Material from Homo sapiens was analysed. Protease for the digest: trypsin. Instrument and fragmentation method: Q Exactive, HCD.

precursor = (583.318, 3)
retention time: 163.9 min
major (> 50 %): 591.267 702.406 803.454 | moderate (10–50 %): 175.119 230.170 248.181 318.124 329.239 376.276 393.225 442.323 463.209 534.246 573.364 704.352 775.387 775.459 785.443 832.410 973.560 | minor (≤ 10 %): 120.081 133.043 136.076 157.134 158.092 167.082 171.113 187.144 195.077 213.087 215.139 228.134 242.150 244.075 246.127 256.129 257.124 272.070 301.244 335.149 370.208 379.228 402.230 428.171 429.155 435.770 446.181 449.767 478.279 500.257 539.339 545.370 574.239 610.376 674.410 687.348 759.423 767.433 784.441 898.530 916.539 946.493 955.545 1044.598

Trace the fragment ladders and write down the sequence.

A neutral mass of 1746.932 Da follows from the precursor at m/z 583.318 with charge 3+.

We read the y series from the C-terminus, starting from water plus a proton (19.018):
y1 175.119: +156.101 = R
y2 335.149: +160.030 = C(+57.02)
y3 463.209: +128.060 = Q
y4 534.246: +71.037 = A
y5 591.267: +57.021 = G
y6 704.352: +113.085 = L/I
y7 775.387: +71.035 = A
y8 832.410: +57.023 = G
From the last y ion to the intact peptide (MH+): 915.53 = a gap of unknown composition

With a proton (1.007) as the starting point, the b ladder from the N-terminus reads:
b1 329.239: +328.232 = V with the terminal +229.16
b2 442.323: +113.084 = L/I
b3 573.364: +131.041 = M
b4 702.406: +129.042 = E
b5 803.454: +101.048 = T
b6 916.539: +113.085 = L/I
b7 973.560: +57.021 = G
b8 1044.598: +71.038 = A

The matched peptide is (+229.16)-VLMETLGALGAQC(+57.02)R, calculated mass 1746.932 Da. Telling L from I takes more than these masses.

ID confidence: confident, 99%
Marked peaks: immonium C(cam) at 133.043, y1-17 at 158.092, int LG at 171.113, y1 at 175.119, int TL-28 at 187.144, int TL at 215.139, tag ion at 230.170, int LGA at 242.150, int GAQ at 257.124, a1 at 301.244, y2-17 at 318.124, b1 at 329.239, y2 at 335.149, int LGAQ at 370.208, b2 at 442.323, y3-17 at 446.181, y3 at 463.209, y4 at 534.246, a3 at 545.370, b3 at 573.364, y5-17 at 574.239, y5 at 591.267, a4 at 674.410, b4 at 702.406, y6 at 704.352, y7 at 775.387, a5 at 775.459, b5-18 at 785.443, b5 at 803.454, y8 at 832.410, b6-18 at 898.530, b6 at 916.539, b7-18 at 955.545, b7 at 973.560, b8 at 1044.598